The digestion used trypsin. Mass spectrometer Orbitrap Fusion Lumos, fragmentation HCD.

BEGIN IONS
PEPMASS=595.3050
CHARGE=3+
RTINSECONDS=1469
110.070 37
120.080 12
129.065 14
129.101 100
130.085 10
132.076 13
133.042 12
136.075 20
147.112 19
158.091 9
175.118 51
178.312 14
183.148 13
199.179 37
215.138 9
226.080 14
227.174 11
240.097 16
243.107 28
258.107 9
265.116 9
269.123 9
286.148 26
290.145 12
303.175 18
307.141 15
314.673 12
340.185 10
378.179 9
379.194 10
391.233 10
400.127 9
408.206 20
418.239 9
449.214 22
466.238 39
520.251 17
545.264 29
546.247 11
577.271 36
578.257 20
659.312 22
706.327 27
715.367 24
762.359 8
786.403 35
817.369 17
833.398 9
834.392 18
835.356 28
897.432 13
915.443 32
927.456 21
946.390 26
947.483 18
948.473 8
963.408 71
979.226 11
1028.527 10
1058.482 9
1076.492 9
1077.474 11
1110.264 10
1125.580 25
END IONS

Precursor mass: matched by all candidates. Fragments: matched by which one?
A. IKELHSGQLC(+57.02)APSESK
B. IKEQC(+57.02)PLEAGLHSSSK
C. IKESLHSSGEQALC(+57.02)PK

B. Matches among the b and y ions: 2 for A, 9 for B and 2 for C.

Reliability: firm
Explained peaks:
| m/z | ion |
|---|---|
| 110.070 | H immonium |
| 129.101 | y1-H2O |
| 130.085 | y1-NH3 |
| 133.042 | C(cam) immonium |
| 147.112 | y1 |
| 240.097 | int(EAG-H2O) |
| 258.107 | int(EAG) |
| 340.185 | int(PLE) |
| 408.206 | y4 |
| 545.264 | y5 |
| 659.312 | b5 |
| 715.367 | y7 |
| 786.403 | y8 |
| 897.432 | y9-H2O |
| 915.443 | y9 |
| 1028.527 | y10 |
| 1125.580 | y11 |